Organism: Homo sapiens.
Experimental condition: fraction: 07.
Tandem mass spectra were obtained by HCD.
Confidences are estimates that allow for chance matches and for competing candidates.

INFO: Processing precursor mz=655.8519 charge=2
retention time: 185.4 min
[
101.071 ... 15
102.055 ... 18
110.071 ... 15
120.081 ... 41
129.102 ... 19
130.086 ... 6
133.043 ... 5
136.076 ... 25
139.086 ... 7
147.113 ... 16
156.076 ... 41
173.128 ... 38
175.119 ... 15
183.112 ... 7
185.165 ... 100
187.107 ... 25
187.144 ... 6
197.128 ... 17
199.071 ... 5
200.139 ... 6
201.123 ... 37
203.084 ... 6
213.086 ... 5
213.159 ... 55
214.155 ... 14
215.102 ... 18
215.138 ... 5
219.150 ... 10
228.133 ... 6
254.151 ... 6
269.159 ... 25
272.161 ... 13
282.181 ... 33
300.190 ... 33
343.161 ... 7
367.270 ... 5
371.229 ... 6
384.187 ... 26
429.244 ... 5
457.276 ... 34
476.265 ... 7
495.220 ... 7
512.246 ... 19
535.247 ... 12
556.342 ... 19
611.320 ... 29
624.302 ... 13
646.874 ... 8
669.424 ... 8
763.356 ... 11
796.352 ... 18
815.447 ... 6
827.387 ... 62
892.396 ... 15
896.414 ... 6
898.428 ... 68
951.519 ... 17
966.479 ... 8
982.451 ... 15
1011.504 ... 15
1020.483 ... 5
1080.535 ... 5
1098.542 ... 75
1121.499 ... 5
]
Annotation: 156.08 is y1; 269.16 is y2; 384.19 is y3; 512.25 is y4; 611.32 is y5; 827.39 is y7; 898.43 is y8; 1011.50 is y9; 1098.54 is y10; 213.16 is b2; 300.19 is b3; 495.22 is y4-NH3; 1080.54 is y10-H2O; 282.18 is b3-H2O; 185.17 is a2; 173.13 is int(SL-CO); 183.11 is int(SL-H2O); 187.11 is int(VS); 200.14 is int(VQ-CO); 201.12 is int(SL); 228.13 is int(VQ); 254.15 is int(SLA-H2O); 272.16 is int(SLA); 343.16 is int(VQD); 371.23 is int(VSLA); 101.07 is imm. Q; 102.06 is imm. E; 110.07 is imm. H
Ranking: {"LVSLASEVQDLH": "near certain"}
Molecular formula: C57H95N15O20; Intensity explained: 64%; Bond coverage: 9 of 11; Protein: Membrane-bound acylglycerophosphatidylinositol O-acyltransferase MBOAT7 (MBOAT7, Q96N66); Position in protein: 112-123; Taxon: Homo sapiens